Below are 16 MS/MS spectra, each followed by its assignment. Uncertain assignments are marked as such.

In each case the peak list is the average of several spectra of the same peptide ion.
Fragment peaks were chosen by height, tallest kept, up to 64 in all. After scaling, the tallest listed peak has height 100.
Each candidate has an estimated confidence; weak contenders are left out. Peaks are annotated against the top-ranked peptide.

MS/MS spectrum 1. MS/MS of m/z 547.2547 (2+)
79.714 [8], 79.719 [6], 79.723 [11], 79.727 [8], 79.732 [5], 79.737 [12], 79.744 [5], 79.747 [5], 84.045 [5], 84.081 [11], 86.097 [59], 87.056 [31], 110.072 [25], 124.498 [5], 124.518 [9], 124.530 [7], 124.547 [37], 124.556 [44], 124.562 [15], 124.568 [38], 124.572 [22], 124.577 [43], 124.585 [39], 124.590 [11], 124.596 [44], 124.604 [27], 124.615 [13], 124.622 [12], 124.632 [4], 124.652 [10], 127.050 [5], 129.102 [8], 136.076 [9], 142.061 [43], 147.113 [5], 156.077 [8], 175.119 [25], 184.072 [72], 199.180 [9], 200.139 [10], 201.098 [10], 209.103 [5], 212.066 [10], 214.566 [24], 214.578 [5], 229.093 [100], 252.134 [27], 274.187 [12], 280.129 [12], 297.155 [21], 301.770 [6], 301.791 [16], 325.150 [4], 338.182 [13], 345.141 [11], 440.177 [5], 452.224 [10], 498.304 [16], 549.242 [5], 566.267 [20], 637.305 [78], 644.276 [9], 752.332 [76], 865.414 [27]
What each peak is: 86.097 imm L/I, 87.056 a1, 136.076 imm Y, 175.119 y1, 201.098 a2, 212.066 b2-NH3, 229.093 b2, 325.150 b3-NH3, 338.182 y2, 440.177 b4-NH3, 452.224 y3, 549.242 y4-NH3, 566.267 y4, 637.305 y5, 752.332 y6, 865.414 y7
Top hit: (cam)-GNLDANNYR
Confidence: 80%
Also possible: (cam)-GNIDANNYR [15%]

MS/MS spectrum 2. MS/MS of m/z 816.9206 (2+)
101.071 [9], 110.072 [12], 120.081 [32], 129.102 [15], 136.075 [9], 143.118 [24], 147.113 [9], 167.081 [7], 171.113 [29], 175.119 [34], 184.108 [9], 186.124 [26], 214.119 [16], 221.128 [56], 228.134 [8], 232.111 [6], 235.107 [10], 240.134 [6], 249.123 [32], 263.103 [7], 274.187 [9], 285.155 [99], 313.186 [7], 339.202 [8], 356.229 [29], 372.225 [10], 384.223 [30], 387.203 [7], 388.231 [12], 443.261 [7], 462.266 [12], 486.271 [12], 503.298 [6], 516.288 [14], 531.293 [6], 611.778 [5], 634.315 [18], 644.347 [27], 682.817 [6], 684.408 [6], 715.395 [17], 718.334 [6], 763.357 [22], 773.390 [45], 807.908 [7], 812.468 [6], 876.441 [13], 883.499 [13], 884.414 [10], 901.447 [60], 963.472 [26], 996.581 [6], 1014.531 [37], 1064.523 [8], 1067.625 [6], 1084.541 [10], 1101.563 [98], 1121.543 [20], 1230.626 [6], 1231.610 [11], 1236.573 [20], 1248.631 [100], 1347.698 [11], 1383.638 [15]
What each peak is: 101.071 imm Q, 120.081 imm F, 143.118 a2, 171.113 b2, 175.119 y1, 186.124 internal-NV-CO, 214.119 internal-NV, 235.107 internal-FS, 274.187 y2, 388.231 y3, 516.288 y4, 644.347 y5, 773.390 y6, 807.908 prec-H2O^2, 884.414 y7-NH3, 901.447 y7, 1014.531 y8, 1084.541 y9-NH3, 1101.563 y9, 1230.626 y10-H2O, 1231.610 y10-NH3, 1248.631 y10, 1347.698 y11
Top hit: GLN(deam)VFSLQEQQNVR
Confidence: 99%

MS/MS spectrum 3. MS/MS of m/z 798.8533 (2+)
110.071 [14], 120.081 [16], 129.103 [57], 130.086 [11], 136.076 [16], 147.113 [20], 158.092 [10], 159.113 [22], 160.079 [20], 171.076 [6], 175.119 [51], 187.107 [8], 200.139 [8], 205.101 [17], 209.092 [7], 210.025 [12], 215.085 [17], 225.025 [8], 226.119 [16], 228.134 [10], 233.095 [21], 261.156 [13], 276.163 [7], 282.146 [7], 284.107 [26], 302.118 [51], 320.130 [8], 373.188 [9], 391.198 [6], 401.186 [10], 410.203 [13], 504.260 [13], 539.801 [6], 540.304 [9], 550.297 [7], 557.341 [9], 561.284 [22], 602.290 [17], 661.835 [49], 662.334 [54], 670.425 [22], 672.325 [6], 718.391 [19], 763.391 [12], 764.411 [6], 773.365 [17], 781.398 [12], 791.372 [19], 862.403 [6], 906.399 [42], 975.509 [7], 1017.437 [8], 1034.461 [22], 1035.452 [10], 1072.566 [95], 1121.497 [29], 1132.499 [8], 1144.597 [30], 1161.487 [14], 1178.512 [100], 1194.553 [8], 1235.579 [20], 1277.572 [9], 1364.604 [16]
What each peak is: 158.092 y1-NH3, 159.113 internal-SV-CO, 175.119 y1, 187.107 internal-SV, 205.101 a2, 215.085 b2-H2O, 233.095 b2, 276.163 y2, 302.118 b3-H2O, 320.130 b3, 401.186 b4-H2O, 504.260 y4, 561.284 y5, 662.334 y6, 773.365 y7-H2O, 791.372 y7, 906.399 y8, 1017.437 y9-NH3, 1034.461 y9, 1035.452 y9 iso1, 1121.497 y10, 1161.487 y11-NH3, 1178.512 y11, 1277.572 y12, 1364.604 y13
Top hit: MTSVGSQDT(fo)TGPMTR
Confidence: 90%
Also possible: MTSVGSQDTT(fo)GPMTR [10%]
The site of the modification is ambiguous.

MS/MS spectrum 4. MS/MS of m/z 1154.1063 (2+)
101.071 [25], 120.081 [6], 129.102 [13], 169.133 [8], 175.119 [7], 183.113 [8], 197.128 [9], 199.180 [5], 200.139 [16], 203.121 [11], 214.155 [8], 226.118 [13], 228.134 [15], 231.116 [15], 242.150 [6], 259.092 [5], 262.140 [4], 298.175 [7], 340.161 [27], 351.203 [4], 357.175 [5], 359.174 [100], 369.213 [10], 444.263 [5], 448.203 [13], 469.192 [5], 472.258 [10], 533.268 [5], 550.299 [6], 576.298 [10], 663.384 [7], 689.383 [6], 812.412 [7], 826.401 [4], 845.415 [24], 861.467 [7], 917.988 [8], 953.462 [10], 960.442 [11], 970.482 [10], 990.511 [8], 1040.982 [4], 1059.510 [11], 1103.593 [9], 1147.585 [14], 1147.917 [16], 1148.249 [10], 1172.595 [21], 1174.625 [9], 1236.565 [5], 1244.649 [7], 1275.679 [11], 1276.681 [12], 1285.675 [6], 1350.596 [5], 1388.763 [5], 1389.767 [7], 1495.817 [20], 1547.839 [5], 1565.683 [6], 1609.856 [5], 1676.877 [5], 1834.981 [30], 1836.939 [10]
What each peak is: 101.071 imm Q, 175.119 y1, 203.121 a2, 231.116 b2, 359.174 b3, 444.263 a4, 472.258 b4, 845.415 y7, 960.442 y8, 1059.510 y9, 1172.595 y10, 1285.675 y11, 1495.817 y13, 1609.856 y14
Top hit: MVQIPQ(deam)NPLILVDGSSYLYR
Confidence: 80%
Also possible: MVQ(deam)IPQNPLILVDGSSYLYR [15%]
The site of the modification is ambiguous.

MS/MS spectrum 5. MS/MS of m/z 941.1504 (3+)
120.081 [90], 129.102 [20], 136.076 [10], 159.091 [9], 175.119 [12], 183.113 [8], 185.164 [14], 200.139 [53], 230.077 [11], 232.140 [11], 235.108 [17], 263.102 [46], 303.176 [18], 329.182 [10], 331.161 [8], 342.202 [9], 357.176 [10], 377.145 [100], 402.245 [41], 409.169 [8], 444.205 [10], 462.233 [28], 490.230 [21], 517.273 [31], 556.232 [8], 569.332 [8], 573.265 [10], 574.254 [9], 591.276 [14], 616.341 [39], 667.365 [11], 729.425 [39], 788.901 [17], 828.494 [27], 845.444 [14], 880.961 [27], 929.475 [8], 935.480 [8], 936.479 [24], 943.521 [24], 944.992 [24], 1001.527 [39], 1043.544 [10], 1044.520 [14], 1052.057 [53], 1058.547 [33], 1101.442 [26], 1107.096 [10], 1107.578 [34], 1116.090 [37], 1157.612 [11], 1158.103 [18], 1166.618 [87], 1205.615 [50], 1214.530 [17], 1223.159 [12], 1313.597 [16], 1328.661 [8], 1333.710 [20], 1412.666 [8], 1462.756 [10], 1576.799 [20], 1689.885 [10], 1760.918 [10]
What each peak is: 120.081 imm F, 175.119 y1, 230.077 internal-DN, 232.140 y2, 235.108 a2, 263.102 b2, 303.176 y3, 329.182 internal-NLT, 331.161 internal-TQT, 357.176 internal-LNE, 377.145 b3, 402.245 y4, 444.205 internal-DNLT, 462.233 a4, 490.230 b4, 517.273 y5, 573.265 b5-H2O, 574.254 b5-NH3, 591.276 b5, 616.341 y6, 667.365 y12^2, 729.425 y7, 788.901 y14^2, 828.494 y8, 845.444 y15^2, 880.961 y16^2, 935.480 prec-NH3^3, 936.479 y17-NH3^2, 943.521 y9, 944.992 y17^2, 1001.527 y18^2, 1052.057 y19^2, 1058.547 y10, 1107.578 y20-NH3^2, 1116.090 y20^2, 1157.612 y21-H2O^2, 1158.103 y21-NH3^2, 1166.618 y21^2, 1205.615 y11, 1223.159 y22^2, 1333.710 y12, 1462.756 y13, 1576.799 y14, 1689.885 y15, 1760.918 y16
Top hit: FDNLTQTLQALNEKFDDVIVDVAGR
Confidence: 99%

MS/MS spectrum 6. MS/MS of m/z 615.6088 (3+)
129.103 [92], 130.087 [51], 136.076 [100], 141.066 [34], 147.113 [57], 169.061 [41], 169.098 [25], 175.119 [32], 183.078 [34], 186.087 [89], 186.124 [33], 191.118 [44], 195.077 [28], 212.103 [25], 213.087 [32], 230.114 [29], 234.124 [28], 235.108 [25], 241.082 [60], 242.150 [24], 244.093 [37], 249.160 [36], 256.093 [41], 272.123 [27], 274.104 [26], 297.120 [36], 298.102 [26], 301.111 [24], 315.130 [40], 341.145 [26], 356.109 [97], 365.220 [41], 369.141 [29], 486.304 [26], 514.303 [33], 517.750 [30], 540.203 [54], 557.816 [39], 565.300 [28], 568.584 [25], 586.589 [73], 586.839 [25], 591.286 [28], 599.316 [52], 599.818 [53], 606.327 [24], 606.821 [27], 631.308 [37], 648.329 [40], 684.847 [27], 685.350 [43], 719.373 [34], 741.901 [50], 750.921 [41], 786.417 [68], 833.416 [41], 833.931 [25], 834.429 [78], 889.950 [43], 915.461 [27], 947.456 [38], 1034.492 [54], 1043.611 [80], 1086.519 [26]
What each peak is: 129.103 y1-H2O, 130.087 y1-NH3, 147.113 y1, 230.114 a2, 241.082 b2-NH3, 356.109 b3-NH3, 365.220 y3, 540.203 b5-H2O, 565.300 y5, 648.329 y6-CH4SO
Top hit: QEDANFSNNA(me3)M(ox)AEAFK
Confidence: 60%

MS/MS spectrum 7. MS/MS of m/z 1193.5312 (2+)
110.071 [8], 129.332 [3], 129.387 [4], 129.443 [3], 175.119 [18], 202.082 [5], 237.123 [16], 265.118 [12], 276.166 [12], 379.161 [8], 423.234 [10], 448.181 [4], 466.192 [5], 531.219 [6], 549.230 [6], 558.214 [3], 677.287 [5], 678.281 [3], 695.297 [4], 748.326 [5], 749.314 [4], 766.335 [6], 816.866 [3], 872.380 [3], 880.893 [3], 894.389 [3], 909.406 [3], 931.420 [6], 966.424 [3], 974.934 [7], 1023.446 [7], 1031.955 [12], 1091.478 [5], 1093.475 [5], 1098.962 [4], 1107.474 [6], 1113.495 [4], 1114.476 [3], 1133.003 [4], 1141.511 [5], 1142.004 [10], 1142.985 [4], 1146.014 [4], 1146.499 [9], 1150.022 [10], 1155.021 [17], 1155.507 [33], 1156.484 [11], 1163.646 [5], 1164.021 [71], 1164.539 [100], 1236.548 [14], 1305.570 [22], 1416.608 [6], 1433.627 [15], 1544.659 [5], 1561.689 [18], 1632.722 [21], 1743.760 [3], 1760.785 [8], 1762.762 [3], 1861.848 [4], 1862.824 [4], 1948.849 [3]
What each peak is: 110.071 imm H, 175.119 y1, 237.123 a2, 265.118 b2, 276.166 y2, 379.161 b3, 423.234 y3, 448.181 b4-H2O, 466.192 b4, 549.230 b5-H2O, 677.287 b6-H2O, 678.281 b6-H2O iso1, 695.297 b6, 748.326 b7-H2O, 749.314 b7-NH3, 766.335 b7, 894.389 b8
Top hit: TYNSTQAQQC(cam)PTETHICFTR
Confidence: 99%

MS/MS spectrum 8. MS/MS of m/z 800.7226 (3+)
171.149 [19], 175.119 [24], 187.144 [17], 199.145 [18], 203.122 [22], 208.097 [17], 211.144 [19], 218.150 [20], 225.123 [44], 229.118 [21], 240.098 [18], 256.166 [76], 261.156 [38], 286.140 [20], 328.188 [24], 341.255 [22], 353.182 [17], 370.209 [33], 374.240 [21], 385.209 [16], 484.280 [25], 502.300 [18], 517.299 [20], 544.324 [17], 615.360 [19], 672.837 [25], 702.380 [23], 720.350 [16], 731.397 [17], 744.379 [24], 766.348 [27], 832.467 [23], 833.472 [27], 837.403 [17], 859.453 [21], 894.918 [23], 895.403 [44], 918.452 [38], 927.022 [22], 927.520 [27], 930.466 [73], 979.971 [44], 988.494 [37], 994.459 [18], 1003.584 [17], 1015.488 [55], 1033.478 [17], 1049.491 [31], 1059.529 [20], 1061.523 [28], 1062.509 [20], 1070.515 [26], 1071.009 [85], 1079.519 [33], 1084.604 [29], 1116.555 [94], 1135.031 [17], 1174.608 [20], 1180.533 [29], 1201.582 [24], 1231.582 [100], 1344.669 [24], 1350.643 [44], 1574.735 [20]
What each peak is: 225.123 b2-H2O, 261.156 y2, 286.140 internal-GID, 328.188 internal-IDV, 353.182 b3-H2O, 370.209 internal-QAGI, 374.240 y3, 385.209 internal-GIDV, 502.300 y4, 702.380 y6, 837.403 y15^2, 894.918 y16^2, 918.452 y8, 979.971 y18^2, 1015.488 y19^2, 1049.491 y9, 1070.515 b20^2, 1071.009 y20-NH3^2, 1079.519 y20^2, 1135.031 y21-H2O^2, 1180.533 y10, 1350.643 y12, 1574.735 y14
Top hit: LQ(deam)QAGIDVSHGLMMSEAEQLNK
Confidence: 55%
Also possible: LQQ(deam)AGIDVSHGLMMSEAEQLNK [40%]
The site of the modification is ambiguous.

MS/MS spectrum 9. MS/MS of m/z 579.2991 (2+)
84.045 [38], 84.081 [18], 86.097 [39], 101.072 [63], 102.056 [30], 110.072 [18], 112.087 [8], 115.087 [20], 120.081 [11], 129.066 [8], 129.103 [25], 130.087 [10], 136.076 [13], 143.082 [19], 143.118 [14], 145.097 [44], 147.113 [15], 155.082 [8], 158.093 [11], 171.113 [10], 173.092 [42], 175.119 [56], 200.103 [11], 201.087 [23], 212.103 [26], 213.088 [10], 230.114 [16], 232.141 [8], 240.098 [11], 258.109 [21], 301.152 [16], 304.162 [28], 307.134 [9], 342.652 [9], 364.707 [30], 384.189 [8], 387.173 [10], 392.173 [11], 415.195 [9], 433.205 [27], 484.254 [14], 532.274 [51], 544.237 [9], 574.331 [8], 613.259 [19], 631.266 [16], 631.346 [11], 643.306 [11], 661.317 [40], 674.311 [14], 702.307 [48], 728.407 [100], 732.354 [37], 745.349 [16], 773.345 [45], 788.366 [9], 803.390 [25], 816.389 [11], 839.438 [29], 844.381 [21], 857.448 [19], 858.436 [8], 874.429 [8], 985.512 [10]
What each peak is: 84.045 imm Q-NH3, 86.097 imm L/I, 101.072 imm Q, 112.087 imm R-NH3, 145.097 a2, 155.082 b2-H2O, 158.093 y1-NH3, 173.092 b2, 175.119 y1, 212.103 internal-PGG, 230.114 internal-TGA, 301.152 b3, 364.707 y8^2, 484.254 y10-H2O^2, 574.331 y6, 728.407 y8, 839.438 y9-H2O, 857.448 y9, 985.512 y10
Top hit: TAQT(fo)PGGTGALR
Confidence: 99%

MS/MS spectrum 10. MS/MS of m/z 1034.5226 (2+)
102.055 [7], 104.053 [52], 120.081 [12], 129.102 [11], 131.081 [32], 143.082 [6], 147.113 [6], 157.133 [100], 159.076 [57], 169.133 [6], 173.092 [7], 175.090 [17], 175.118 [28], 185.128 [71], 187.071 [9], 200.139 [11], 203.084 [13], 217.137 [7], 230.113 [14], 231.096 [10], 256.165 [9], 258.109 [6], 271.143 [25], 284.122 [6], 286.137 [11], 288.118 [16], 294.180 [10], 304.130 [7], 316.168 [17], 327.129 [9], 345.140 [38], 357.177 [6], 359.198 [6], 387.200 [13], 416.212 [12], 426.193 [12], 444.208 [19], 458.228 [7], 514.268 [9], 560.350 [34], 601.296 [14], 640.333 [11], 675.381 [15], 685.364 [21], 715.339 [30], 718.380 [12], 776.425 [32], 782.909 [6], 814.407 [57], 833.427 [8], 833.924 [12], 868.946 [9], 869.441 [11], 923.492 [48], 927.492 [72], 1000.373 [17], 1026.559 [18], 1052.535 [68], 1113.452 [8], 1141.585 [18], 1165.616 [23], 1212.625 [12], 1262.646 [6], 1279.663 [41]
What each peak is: 102.055 imm E, 104.053 imm M, 120.081 imm F, 157.133 a2, 159.076 internal-EG-CO, 173.092 internal-AT, 175.118 y1, 185.128 b2, 187.071 internal-EG, 231.096 internal-TE, 271.143 internal-GVN, 286.137 internal-EGV, 288.118 internal-TEG, 357.177 internal-NIE, 560.350 y5, 640.333 y11^2, 675.381 y6, 718.380 y13^2, 776.425 y7, 833.427 y15^2, 833.924 y15^2 iso1, 868.946 y16^2, 869.441 y16^2 iso1, 923.492 y8, 1052.535 y9, 1165.616 y10, 1262.646 y11-NH3, 1279.663 y11
Top hit: ALM(ox)ATEGVNIEFTDSGIKR
Confidence: 99%

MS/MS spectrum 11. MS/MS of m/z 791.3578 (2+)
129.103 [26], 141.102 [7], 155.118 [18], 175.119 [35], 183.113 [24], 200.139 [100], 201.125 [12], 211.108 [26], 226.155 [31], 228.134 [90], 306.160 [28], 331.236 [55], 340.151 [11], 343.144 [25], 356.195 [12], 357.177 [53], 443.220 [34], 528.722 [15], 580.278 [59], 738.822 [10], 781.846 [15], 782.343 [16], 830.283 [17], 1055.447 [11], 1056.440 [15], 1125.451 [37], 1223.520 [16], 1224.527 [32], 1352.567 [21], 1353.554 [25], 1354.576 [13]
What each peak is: 175.119 y1, 200.139 a2, 211.108 b2-NH3, 226.155 internal-PK, 228.134 b2, 306.160 y2, 340.151 b3-NH3, 357.177 b3, 443.220 y3, 580.278 y4, 1354.576 y11
Top hit: NLEVCPKCDHHMR
Confidence: 99%

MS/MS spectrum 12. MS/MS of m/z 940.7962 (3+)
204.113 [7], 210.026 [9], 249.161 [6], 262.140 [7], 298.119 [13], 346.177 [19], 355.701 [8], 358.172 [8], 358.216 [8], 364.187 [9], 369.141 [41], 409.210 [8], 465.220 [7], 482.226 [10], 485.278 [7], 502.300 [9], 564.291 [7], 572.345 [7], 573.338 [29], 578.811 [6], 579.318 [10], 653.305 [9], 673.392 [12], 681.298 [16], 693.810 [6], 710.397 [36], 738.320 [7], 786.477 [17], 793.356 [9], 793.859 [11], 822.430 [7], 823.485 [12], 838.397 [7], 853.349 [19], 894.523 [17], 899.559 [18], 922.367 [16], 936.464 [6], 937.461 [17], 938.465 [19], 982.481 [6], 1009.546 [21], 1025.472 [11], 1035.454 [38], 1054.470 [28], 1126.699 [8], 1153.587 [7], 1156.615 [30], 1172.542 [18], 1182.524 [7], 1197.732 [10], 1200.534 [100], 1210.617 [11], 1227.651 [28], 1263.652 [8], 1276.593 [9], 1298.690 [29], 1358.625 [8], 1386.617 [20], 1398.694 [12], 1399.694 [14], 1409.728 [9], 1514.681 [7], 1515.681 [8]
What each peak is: 355.701 y6^2, 465.220 internal-HAQQ, 485.278 y4-NH3, 502.300 y4, 573.338 y5, 578.811 y10^2, 710.397 y6, 823.485 y7, 894.523 y8, 1009.546 y9, 1156.615 y10, 1210.617 y11-NH3, 1227.651 y11, 1298.690 y12, 1409.728 y13-NH3
Top hit: QFVADQGDSLFWQAAFDALHAQQVK
Confidence: 90%

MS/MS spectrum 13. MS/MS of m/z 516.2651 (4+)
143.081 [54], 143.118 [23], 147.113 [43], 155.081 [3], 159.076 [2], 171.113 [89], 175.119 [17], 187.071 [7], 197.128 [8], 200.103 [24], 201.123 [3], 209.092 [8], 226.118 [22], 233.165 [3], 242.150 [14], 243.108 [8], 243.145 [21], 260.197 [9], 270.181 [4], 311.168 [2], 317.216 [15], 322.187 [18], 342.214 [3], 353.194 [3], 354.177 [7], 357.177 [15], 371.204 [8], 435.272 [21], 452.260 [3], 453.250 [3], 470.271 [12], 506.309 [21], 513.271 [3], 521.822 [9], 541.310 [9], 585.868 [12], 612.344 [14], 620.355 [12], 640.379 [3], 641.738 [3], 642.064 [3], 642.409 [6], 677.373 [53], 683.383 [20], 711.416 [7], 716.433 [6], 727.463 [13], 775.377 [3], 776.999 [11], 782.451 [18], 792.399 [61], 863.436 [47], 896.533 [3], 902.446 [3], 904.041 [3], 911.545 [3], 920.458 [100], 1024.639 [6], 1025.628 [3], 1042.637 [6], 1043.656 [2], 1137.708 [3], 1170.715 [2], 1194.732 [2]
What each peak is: 175.119 y1, 242.150 internal-LGA, 243.108 internal-GNA, 322.187 y2, 357.177 internal-LGAD, 435.272 y3, 506.309 y4, 513.271 b5, 620.355 y5, 677.373 y6, 792.399 y7, 863.436 y8, 902.446 y9-H2O, 920.458 y9
Top hit: QGDLVCLDGKLGADGNALFR
Confidence: 99%

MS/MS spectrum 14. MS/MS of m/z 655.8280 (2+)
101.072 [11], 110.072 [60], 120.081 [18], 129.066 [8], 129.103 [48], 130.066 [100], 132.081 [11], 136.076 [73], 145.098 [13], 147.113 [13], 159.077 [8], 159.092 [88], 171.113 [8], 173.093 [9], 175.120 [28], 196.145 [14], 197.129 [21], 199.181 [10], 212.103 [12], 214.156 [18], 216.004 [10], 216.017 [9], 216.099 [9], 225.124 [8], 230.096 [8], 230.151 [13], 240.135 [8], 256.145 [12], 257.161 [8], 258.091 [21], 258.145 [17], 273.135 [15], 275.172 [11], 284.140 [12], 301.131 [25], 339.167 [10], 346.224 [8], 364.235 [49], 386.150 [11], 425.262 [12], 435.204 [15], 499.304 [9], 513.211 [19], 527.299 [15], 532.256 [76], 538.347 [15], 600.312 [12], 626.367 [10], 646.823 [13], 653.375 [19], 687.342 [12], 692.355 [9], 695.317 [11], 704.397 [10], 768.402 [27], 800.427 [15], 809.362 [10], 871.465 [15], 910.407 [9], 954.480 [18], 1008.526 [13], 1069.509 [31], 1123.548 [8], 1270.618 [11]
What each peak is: 101.072 a1, 110.072 imm H, 159.092 imm W, 175.120 y1, 214.156 a2, 225.124 b2-NH3, 339.167 b3-H2O, 364.235 internal-IHL, 425.262 y3, 538.347 y4, 646.823 prec-H2O^2, 653.375 y5, 768.402 y6, 954.480 y7, 1069.509 y8
Top hit: QLDWDDIHLR
Confidence: 99%

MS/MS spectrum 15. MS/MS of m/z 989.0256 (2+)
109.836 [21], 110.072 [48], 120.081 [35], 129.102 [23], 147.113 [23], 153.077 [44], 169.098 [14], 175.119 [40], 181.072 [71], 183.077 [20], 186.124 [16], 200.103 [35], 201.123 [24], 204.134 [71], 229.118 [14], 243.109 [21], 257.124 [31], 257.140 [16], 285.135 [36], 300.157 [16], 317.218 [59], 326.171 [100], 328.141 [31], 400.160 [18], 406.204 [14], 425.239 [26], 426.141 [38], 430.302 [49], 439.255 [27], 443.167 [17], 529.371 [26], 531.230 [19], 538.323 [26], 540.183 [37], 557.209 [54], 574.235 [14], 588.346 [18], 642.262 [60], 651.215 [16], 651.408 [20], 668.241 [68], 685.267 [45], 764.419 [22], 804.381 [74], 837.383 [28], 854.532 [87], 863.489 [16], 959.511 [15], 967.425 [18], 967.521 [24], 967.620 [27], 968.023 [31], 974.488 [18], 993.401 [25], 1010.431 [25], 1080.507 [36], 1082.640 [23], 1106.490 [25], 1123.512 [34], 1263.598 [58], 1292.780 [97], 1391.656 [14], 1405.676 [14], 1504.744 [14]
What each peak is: 110.072 imm H, 120.081 imm F, 129.102 y1-H2O, 147.113 y1, 153.077 a1, 181.072 b1, 186.124 y2-H2O, 201.123 internal-ID-CO, 204.134 y2, 229.118 internal-ID, 243.109 internal-NQ, 317.218 y3, 326.171 internal-PID, 328.141 b2, 425.239 internal-PLDV, 430.302 y4, 439.255 internal-PIDL, 443.167 b3, 529.371 y5, 538.323 internal-PLDVL, 540.183 b4-NH3, 557.209 b4, 651.408 internal-PLDVLL, 668.241 b5-NH3, 685.267 b5, 854.532 y8, 967.620 y9, 993.401 b8-NH3, 1010.431 b8, 1082.640 y10, 1106.490 b9-NH3, 1123.512 b9, 1292.780 y12
Top hit: (carb)-HFDNQPIDLPLDVLLGK
Confidence: 99%

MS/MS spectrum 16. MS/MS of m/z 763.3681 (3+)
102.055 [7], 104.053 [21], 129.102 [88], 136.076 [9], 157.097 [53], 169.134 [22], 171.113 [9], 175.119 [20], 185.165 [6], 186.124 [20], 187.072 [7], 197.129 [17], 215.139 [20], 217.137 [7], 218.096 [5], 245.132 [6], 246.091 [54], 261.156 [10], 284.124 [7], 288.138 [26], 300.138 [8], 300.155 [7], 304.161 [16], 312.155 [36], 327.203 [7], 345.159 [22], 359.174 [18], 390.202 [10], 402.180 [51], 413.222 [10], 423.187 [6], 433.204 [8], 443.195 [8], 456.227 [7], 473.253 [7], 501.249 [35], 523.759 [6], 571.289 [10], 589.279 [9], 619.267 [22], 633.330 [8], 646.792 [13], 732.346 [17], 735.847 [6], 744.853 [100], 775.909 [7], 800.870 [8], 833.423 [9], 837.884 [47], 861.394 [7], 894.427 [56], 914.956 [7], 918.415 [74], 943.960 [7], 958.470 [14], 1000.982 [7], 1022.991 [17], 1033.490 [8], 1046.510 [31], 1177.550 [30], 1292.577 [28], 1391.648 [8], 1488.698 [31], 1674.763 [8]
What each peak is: 102.055 imm E, 104.053 imm M, 129.102 a1, 157.097 b1, 169.134 internal-PV-CO, 171.113 internal-LG, 175.119 y1, 186.124 internal-KG, 187.072 internal-GE, 197.129 internal-PV, 218.096 internal-MN-CO, 246.091 internal-MN, 284.124 internal-GEP, 288.138 b2, 300.155 internal-LGE, 304.161 y2, 312.155 internal-PVD, 327.203 internal-NVL, 345.159 internal-MNV, 402.180 b3, 433.204 y3, 443.195 internal-PVDM, 473.253 a4, 501.249 b4, 523.759 y9^2, 571.289 internal-PVDMK, 589.279 y10^2, 619.267 y5, 646.792 y11^2, 732.346 y6, 735.847 y13-H2O^2, 744.853 y13^2, 837.884 y15^2, 861.394 y7, 894.427 y16^2, 918.415 y8, 943.960 y17^2, 1000.982 y18^2, 1046.510 y9, 1177.550 y10, 1292.577 y11, 1391.648 y12, 1488.698 y13, 1674.763 y15
Top hit: (carb)-IMNVLGEPVDMKGEIGEEER
Confidence: 99%

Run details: Sample source (organism): Escherichia coli. Frag. method: HCD.